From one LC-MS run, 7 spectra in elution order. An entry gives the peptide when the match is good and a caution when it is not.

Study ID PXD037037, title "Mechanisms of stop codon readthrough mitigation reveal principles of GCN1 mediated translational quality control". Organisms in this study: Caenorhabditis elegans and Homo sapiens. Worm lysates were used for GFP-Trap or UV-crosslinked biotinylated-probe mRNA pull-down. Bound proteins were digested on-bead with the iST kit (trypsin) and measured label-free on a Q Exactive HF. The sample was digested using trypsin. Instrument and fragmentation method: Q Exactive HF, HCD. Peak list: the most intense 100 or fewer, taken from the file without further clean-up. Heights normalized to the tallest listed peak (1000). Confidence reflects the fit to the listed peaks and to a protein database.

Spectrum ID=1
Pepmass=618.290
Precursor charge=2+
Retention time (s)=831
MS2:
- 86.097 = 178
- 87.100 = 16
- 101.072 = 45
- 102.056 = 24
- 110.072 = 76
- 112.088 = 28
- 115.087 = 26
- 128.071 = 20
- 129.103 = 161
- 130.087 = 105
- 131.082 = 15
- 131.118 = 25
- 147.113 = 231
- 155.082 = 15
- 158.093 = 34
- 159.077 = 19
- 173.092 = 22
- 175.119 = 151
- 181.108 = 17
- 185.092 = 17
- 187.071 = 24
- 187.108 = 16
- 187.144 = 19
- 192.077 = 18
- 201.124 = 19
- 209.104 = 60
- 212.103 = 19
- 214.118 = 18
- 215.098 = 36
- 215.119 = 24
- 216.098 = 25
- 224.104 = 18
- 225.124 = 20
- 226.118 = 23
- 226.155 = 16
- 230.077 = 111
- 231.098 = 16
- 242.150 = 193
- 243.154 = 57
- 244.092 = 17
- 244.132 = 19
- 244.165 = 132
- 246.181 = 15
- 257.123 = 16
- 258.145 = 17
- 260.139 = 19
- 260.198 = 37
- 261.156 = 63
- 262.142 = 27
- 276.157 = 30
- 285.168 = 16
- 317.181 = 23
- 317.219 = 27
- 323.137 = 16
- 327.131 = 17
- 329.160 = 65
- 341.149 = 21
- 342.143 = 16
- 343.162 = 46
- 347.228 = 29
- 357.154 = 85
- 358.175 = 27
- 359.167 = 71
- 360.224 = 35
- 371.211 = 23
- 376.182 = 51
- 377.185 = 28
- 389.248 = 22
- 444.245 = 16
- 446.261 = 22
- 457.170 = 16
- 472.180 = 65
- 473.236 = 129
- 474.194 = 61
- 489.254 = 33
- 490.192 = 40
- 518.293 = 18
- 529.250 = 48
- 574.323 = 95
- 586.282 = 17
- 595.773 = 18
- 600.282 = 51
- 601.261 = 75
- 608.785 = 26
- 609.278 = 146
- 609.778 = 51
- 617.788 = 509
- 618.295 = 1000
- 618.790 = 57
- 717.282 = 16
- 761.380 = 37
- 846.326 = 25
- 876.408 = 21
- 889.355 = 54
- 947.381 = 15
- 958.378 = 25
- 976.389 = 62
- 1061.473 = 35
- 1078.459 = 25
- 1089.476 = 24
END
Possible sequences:
1. RSDDNEETLR as its M+1 isotope (0.99)
Molecular formula: C47H79N17O22 | Calculated monoisotopic mass: 1233.5586 Da | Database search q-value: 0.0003 | From protein: Adenylate kinase (let-754, P34346) | Residues: 186-195
Peaks accounted for:
86.097 L/I immonium
87.100 L/I immonium isotope
102.056 E immonium
112.088 R-NH3 immonium
158.093 y1-NH3
175.119 y1
342.143 b3-NH3
359.167 b3
389.248 y3
457.170 b4-NH3
474.194 b4
518.293 y4
608.785 precursor-H2O++
609.278 precursor-NH3++
609.778 precursor-NH3++ isotope
617.788 precursor++
717.282 b6
761.380 y6
846.326 b7
876.408 y7
947.381 b8
1078.459 y9

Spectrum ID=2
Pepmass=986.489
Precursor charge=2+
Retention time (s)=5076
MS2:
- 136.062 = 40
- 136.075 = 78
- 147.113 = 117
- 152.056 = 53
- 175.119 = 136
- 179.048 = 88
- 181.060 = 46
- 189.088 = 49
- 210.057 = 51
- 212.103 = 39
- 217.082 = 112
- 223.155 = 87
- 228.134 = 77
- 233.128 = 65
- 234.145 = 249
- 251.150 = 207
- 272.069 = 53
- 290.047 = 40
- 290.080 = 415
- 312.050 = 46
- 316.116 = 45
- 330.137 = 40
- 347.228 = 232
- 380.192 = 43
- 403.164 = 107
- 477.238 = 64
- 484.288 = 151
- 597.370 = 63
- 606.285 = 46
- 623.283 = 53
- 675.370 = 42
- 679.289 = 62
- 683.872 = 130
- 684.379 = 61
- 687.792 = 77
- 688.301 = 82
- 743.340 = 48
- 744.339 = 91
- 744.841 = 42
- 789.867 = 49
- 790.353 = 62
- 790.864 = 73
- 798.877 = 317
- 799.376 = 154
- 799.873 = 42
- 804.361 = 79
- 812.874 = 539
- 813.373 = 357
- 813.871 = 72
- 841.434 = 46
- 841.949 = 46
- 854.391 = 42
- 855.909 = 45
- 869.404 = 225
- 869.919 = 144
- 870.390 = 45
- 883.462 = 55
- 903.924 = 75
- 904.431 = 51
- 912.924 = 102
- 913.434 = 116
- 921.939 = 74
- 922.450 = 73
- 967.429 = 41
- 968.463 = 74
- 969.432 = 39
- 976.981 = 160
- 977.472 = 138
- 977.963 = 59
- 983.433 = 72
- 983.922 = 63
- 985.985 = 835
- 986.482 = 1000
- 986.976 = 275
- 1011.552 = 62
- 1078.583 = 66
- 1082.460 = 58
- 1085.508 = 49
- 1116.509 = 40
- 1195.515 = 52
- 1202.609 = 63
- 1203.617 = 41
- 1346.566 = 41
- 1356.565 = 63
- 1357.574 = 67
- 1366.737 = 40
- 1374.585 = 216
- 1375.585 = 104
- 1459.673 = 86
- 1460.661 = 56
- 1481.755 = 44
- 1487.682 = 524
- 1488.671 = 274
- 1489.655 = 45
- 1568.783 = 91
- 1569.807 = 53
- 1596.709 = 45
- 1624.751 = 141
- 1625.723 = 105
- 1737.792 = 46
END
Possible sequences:
1. C[Carbamidomethyl]Q[Deamidated]LSDQQVREELHISK as its M+1 isotope (0.90)
Molecular formula: C81H135N25O30S | Calculated monoisotopic mass: 1969.9527 Da | From protein: MICOS complex subunit MIC60-1 (immt-1, Q22505) | Residues: 347-362
Peaks accounted for:
147.113 y1
223.155 internal LH-CO
228.134 internal QV
234.145 y2
251.150 internal LH
272.069 b2-H2O
290.080 b2
347.228 y3
380.192 internal ELH
403.164 b3
484.288 y4
597.370 y5
623.283 b10++
675.370 y11-NH3++
679.289 b11-NH3++
683.872 y11++
684.379 y11++ isotope
687.792 b11++
744.339 b12++
744.841 b12++ isotope
804.361 b13-NH3++
812.874 b13++
813.373 b13++ isotope
813.871 b13++ 2nd isotope
841.434 y14++
869.404 b14++
903.924 b15-H2O++
904.431 b15-H2O++ isotope
912.924 b15++
913.434 b15++ isotope
976.981 precursor-H2O++
985.985 precursor++
986.482 precursor++ isotope
986.976 precursor++ 2nd isotope
1011.552 y8
1116.509 b9
1356.565 b11-H2O
1357.574 b11-NH3
1366.737 y11
1374.585 b11
1375.585 b11 isotope
1459.673 a12
1481.755 y12
1487.682 b12
1568.783 y13
1624.751 b13
1737.792 b14

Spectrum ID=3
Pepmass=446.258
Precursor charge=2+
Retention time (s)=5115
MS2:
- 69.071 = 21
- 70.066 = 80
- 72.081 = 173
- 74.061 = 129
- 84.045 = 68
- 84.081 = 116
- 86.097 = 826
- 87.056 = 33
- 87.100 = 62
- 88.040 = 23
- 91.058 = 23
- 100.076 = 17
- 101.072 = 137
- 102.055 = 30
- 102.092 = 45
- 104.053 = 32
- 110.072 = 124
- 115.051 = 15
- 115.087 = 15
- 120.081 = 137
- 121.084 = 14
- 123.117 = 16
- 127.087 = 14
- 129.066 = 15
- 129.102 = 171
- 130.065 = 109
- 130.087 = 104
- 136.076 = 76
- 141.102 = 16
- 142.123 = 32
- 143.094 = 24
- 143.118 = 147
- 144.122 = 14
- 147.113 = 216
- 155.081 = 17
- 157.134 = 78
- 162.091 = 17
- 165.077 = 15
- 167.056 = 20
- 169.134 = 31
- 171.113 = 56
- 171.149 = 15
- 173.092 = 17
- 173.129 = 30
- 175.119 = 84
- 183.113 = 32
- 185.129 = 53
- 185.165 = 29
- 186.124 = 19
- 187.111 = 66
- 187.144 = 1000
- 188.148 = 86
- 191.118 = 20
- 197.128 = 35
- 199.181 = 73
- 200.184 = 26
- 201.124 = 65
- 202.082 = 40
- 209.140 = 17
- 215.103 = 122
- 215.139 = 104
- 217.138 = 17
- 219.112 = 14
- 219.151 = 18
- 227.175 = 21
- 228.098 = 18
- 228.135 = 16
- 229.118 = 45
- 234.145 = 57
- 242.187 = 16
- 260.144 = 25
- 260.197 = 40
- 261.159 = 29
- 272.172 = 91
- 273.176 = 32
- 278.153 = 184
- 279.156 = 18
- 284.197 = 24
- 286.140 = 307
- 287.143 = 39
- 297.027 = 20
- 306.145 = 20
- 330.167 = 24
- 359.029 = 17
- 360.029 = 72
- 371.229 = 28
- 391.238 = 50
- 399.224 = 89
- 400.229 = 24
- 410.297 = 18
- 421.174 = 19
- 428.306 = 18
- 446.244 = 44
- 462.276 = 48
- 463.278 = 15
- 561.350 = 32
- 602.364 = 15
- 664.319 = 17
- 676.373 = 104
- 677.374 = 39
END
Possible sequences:
1. TLDVAIMK as its M+1 isotope (0.99)
Molecular formula: C39H71N9O12S | Calculated monoisotopic mass: 889.4943 Da | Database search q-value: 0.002 | From protein: LRRCT domain-containing protein (lron-7, A0A4V0IJI7) | Residues: 215-222
Peaks accounted for:
72.081 V immonium
74.061 a1
84.081 K-NH3 immonium
86.097 L/I immonium
87.100 L/I immonium isotope
88.040 D immonium
104.053 M immonium
129.102 y1-H2O
130.087 y1-NH3
143.118 internal VA-CO
144.122 internal VA-CO isotope
147.113 y1
157.134 internal AI-CO
171.113 internal VA
185.129 internal AI
187.144 a2
188.148 a2 isotope
197.128 b2-H2O
201.124 internal LD-CO
215.103 internal DV
215.139 b2
229.118 internal LD
260.144 y2-H2O
278.153 y2
279.156 y2 isotope
284.197 internal VAI
286.140 internal DVA
287.143 internal DVA isotope
330.167 b3
391.238 y3
399.224 internal LDVA
400.229 internal LDVA isotope
462.276 y4
463.278 y4 isotope
561.350 y5
676.373 y6
677.374 y6 isotope

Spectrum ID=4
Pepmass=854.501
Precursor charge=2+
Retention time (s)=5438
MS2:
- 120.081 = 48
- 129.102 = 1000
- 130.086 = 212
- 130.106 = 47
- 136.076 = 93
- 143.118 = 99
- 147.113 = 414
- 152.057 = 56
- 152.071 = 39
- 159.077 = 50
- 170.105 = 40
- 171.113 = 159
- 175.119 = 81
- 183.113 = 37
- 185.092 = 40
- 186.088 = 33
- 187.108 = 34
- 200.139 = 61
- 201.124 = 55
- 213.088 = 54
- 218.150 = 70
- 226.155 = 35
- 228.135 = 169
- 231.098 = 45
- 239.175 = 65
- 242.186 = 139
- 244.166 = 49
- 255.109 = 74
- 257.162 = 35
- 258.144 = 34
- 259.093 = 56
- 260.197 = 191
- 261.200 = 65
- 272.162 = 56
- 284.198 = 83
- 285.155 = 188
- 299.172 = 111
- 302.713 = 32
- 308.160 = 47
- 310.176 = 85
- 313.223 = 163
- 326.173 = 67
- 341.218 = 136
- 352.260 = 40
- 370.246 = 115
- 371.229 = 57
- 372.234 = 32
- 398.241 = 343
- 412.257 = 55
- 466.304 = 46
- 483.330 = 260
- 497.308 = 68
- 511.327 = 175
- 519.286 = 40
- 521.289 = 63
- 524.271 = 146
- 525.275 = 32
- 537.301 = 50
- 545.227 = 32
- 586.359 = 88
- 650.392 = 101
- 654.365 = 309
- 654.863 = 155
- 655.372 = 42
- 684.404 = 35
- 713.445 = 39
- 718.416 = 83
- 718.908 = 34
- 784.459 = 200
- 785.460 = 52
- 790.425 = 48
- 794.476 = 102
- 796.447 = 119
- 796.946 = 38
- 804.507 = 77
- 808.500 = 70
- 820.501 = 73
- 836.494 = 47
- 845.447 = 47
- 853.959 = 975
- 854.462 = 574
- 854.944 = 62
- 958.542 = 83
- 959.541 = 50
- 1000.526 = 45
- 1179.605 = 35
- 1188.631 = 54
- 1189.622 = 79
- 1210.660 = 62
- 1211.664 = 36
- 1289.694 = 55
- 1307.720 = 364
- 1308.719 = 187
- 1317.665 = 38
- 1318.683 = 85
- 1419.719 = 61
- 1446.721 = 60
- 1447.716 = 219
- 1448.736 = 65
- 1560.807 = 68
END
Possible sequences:
1. SAIKPPITDPTPSALAK as its M+1 isotope (0.90)
Molecular formula: C77H131N19O24 | Calculated monoisotopic mass: 1705.9614 Da | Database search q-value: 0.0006 | From protein: Uncharacterized protein (CELE_E03H12.7, O02129) | Residues: 50-66
Peaks accounted for:
129.102 y1-H2O
130.086 y1-NH3
130.106 y1-H2O isotope
147.113 y1
159.077 b2
200.139 y2-H2O
201.124 y2-NH3
218.150 y2
244.166 a3
272.162 b3
313.223 y3-H2O
497.308 b5
524.271 internal PPITD
525.275 internal PPITD isotope
586.359 y6
654.365 y13++
654.863 y13++ isotope
718.416 y14++
784.459 y8
785.460 y8 isotope
808.500 b8
1000.526 y10
1210.660 y12
1211.664 y12 isotope
1289.694 y13-H2O
1307.720 y13
1308.719 y13 isotope

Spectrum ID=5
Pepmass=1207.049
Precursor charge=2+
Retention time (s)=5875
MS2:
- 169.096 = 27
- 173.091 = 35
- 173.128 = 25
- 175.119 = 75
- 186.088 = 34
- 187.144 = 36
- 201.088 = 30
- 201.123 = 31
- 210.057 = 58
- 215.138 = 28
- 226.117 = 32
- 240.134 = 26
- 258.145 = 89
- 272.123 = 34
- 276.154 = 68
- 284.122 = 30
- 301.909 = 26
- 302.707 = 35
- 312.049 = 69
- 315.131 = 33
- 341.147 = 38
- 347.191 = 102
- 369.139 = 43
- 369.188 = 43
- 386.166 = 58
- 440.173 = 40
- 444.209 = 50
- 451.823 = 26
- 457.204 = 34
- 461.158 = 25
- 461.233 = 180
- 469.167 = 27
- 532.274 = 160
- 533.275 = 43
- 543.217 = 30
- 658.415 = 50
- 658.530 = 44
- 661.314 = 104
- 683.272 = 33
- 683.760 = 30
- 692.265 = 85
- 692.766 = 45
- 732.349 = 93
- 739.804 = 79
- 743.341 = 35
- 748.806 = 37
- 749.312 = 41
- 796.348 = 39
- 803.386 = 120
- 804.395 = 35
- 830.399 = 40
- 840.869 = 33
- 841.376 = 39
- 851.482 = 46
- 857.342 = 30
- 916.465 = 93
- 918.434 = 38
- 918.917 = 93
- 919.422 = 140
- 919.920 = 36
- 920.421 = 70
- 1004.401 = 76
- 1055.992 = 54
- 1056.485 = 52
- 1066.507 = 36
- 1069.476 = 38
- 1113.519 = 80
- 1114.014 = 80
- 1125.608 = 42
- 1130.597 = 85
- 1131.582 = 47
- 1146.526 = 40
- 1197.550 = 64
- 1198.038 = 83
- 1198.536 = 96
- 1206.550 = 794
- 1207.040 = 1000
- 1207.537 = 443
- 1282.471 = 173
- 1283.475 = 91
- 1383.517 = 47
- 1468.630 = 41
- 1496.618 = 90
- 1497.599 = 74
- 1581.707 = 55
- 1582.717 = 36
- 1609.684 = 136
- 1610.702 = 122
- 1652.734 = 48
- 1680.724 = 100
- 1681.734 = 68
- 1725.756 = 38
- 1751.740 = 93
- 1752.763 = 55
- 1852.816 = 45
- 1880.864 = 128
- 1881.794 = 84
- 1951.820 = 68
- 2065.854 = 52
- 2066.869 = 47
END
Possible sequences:
1. ADDENRSSEYDTLLAAEANAEK as its M+1 isotope (0.99)
Molecular formula: C98H154N28O43 | Calculated monoisotopic mass: 2411.0725 Da | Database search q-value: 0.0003 | From protein: Staphylococcal nuclease domain-containing protein 1 (tsn-1, Q19328) | Residues: 463-484
Peaks accounted for:
173.091 internal AE-CO
186.088 internal AN
187.144 internal TL-CO
201.088 internal AE
215.138 internal TL
258.145 y2-H2O
272.123 internal AAE
276.154 y2
315.131 internal EAN
347.191 y3
386.166 internal AEAN
444.209 y4-NH3
461.233 y4
532.274 y5
533.275 y5 isotope
661.314 y6
683.272 b6-H2O
683.760 b12-NH3++
692.265 b12++
692.766 b12++ isotope
732.349 y7
739.804 b13-H2O++
748.806 b13++
749.312 b13++ isotope
796.348 b14-H2O++
803.386 y8
804.395 y8 isotope
840.869 b15++
841.376 b15++ isotope
857.342 b8-H2O
916.465 y9
1004.401 b9
1055.992 y19++
1056.485 y19++ isotope
1113.519 y20++
1114.014 y20++ isotope
1130.597 y11
1197.550 precursor-H2O++
1282.471 b11
1283.475 b11 isotope
1383.517 b12
1496.618 b13
1609.684 b14
1652.734 a15
1680.724 b15
1681.734 b15 isotope
1751.740 b16
1951.820 b18
2065.854 b19
2066.869 b19 isotope

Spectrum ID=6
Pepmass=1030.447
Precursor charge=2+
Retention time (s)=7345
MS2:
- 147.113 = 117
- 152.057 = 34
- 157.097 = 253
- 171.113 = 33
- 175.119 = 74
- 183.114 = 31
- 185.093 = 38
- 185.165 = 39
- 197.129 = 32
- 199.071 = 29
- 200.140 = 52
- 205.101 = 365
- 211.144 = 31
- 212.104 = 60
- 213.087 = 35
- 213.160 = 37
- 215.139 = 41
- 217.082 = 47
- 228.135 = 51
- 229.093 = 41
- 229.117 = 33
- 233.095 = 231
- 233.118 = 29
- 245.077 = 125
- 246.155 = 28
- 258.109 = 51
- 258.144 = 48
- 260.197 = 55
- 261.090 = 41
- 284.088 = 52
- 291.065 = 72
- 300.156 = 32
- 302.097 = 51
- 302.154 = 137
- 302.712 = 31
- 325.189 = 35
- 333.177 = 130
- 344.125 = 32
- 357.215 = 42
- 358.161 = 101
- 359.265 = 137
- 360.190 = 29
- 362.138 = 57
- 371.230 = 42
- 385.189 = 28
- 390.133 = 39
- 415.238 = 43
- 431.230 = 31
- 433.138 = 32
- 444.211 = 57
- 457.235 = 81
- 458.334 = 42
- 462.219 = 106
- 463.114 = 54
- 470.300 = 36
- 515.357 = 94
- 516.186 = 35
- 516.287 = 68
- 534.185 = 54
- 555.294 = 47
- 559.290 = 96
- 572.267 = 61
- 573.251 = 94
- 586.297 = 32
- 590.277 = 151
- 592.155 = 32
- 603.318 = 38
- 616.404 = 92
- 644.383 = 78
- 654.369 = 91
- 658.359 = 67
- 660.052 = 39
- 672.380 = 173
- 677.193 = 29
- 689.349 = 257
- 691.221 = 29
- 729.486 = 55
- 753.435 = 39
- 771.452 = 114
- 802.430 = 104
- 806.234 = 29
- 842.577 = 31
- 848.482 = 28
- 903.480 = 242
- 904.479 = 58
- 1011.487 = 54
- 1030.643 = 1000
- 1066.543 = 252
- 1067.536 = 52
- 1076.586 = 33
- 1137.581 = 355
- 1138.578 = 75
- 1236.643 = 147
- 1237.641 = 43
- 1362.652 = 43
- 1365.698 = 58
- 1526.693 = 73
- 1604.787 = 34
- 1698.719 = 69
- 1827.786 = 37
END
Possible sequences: no confident match

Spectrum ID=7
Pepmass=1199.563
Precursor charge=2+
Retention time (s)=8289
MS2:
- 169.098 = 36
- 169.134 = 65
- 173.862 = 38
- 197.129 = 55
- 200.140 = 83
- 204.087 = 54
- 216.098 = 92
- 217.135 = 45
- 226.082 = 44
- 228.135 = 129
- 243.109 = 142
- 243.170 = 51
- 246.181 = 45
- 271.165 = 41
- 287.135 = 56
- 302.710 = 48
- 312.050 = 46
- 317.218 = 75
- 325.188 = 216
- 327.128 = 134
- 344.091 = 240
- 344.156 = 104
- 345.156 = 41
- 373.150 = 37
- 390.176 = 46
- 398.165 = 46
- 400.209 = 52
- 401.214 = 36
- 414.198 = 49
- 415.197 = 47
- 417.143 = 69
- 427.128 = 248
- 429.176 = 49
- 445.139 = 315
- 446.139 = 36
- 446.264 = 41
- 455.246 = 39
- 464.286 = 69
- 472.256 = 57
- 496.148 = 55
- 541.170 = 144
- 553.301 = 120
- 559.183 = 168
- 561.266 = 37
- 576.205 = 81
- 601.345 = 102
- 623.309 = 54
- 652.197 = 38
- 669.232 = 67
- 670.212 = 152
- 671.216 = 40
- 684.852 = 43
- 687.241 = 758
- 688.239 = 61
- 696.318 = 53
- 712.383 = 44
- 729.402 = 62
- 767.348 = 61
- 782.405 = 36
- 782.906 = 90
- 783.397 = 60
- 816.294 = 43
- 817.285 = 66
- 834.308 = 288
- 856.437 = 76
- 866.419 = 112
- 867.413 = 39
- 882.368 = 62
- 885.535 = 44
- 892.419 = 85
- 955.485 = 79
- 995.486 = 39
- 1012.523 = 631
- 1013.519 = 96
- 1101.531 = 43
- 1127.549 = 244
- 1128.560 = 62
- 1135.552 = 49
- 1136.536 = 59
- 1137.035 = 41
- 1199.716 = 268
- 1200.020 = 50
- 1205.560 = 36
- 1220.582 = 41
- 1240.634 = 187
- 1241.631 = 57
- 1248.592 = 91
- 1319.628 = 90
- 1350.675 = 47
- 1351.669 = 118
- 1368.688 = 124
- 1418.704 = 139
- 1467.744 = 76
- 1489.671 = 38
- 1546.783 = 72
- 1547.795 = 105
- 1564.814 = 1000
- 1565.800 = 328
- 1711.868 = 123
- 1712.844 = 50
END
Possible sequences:
1. C[Pyro-carbamidomethyl]EATNQFPVQIDGPEQHFAVK (0.70)
Peaks accounted for:
169.134 internal PV-CO
197.129 internal PV
200.140 internal VQ-CO
216.098 internal TN
228.135 internal VQ
243.109 internal NQ
246.181 y2
287.135 internal ATN
317.218 y3
325.188 internal PVQ
344.091 b3
344.156 internal TNQ
390.176 internal NQF
414.198 internal QIDG
417.143 a4
427.128 b4-H2O
445.139 b4
446.139 b4 isotope
464.286 y4
472.256 internal QFPV
541.170 b5-H2O
553.301 internal PVQID
559.183 b5
601.345 y5
669.232 b6-H2O
670.212 b6-NH3
671.216 b6-NH3 isotope
684.852 y12++
687.241 b6
688.239 b6 isotope
712.383 y6-NH3
729.402 y6
782.906 y14++
816.294 b7-H2O
817.285 b7-NH3
834.308 b7
856.437 y15++
995.486 y9-NH3
1012.523 y9
1013.519 y9 isotope
1127.549 y10
1128.560 y10 isotope
1240.634 y11
1241.631 y11 isotope
1350.675 y12-H2O
1351.669 y12-NH3
1368.688 y12
1467.744 y13
1546.783 y14-H2O
1547.795 y14-NH3
1564.814 y14
1711.868 y15